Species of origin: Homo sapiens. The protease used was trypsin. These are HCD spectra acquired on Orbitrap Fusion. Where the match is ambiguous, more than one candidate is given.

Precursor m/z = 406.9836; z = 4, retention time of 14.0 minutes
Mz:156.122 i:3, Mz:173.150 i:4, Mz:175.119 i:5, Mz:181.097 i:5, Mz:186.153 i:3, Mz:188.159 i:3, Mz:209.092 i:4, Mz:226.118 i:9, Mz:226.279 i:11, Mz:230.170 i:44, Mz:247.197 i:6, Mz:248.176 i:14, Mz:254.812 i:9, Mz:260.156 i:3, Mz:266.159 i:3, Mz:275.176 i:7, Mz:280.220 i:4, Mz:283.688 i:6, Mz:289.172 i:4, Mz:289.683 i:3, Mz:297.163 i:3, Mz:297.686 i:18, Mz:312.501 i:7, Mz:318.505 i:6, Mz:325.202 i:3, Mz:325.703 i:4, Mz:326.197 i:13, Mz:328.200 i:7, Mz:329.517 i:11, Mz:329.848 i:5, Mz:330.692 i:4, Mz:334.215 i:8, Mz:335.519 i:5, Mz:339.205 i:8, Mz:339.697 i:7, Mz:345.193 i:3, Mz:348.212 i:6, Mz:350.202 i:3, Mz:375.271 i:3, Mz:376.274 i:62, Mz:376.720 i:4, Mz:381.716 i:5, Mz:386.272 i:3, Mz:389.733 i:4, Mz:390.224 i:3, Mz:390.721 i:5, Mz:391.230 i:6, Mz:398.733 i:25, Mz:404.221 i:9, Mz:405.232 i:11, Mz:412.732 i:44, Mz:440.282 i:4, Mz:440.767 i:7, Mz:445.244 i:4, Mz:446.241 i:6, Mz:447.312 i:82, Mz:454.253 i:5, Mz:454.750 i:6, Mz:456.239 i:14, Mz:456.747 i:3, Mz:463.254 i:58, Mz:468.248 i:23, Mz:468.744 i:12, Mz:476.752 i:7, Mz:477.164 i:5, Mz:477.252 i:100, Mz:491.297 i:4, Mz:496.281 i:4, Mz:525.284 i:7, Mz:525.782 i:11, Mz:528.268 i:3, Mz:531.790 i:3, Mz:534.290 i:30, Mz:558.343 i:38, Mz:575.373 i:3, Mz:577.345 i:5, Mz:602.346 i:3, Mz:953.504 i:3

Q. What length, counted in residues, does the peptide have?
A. The peptide is 10 residues long.

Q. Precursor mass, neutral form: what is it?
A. M = (m/z − 1.00728) × 4 = 1623.905 Da.

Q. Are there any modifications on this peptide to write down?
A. Yes, specifically a TMT 6/10/11-plex tag on the N-terminus and a TMT 6/10/11-plex tag on K10.

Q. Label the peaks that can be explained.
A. 376.274 = y1 +K[+229.1629]; 447.312 = y2 +A; 575.373 = y3 +Q; 386.272 = b1 +[+229.1629]-R; 297.686 = b3^2 +AH; 348.212 = b4^2 +T; 412.732 = b5^2 +E; 953.504 = b6 +E; 477.252 = b6^2; 318.505 = b6^3; 525.782 = b7^2 +P; 558.343 = y3-17; 328.200 = y4-17^2; 456.747 = y6-18^2; 440.282 = b2-17; 577.345 = b3-17; 289.172 = b3-17^2; 339.205 = b4-18^2; 339.697 = b4-17^2; 404.221 = b5-17^2; 468.248 = b6-18^2; 468.744 = b6-17^2; 226.118 = int PQ; 230.170 = cleaved tag

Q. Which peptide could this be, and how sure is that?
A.
- [+229.1629]-RAHTEEPQAK[+229.1629], confident, 99%

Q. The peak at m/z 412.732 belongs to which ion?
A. You are looking at b5^2 at m/z 412.732, which corresponds to the first 5 residues (RAHTE), charge 2+.

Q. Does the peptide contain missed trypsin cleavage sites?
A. 1, after R1.

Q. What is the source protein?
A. Zinc phosphodiesterase ELAC protein 2 (ELAC2, Q9BQ52), residues 812 to 821.

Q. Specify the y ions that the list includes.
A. y1, y2 and y3.